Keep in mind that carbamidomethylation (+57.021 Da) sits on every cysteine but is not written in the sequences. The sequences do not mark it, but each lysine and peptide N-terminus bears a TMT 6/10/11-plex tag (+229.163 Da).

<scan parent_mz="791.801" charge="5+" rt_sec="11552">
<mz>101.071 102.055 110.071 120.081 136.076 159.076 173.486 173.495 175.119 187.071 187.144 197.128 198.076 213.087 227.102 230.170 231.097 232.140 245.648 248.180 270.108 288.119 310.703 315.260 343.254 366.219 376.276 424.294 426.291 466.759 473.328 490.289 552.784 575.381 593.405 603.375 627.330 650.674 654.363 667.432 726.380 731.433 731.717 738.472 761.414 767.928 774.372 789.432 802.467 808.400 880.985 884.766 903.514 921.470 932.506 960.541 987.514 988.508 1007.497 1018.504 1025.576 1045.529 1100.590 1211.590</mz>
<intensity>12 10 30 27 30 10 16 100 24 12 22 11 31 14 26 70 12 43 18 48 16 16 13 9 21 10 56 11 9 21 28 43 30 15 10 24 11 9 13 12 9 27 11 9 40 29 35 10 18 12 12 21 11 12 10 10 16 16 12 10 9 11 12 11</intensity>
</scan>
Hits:
1. IM[Oxidation]LQATGETITEDDIEELMKDGDKNNDGR, very strong
Cleavages seen: 14 of 28
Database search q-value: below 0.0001
Species: Sus scrofa
Observed mass: 3953.969 Da
Order not shown by the fragments: E8-I10, T11-E12, D13-E16, E17-D21, G22-D23, K24-D27
Assignments:
101.07: Q immonium
102.06: E immonium
175.12: y1
230.17: cleaved tag
232.14: y2
270.11: int(TGE-H2O)
288.12: int(TGE)
315.26: a1
343.25: b1
426.29: b2-CH4SO
466.76: y6++
490.29: b2
552.78: y8++
575.38: a3
603.38: b3
650.67: y13+++
667.43: b4-CH4SO
731.43: b4
738.47: b5-CH4SO
802.47: b5
884.77: y19+++
903.51: b6
932.51: y6
960.54: b7
1025.58: b8-CH4SO
1211.59: y17++

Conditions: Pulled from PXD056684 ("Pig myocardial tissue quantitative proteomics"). Sample from Sus scrofa domesticus. Recorded for this sample: strain: Large White; material: myocardial tissue. Proteolytic enzyme: trypsin. Instrument = Orbitrap Fusion; fragmentation = HCD.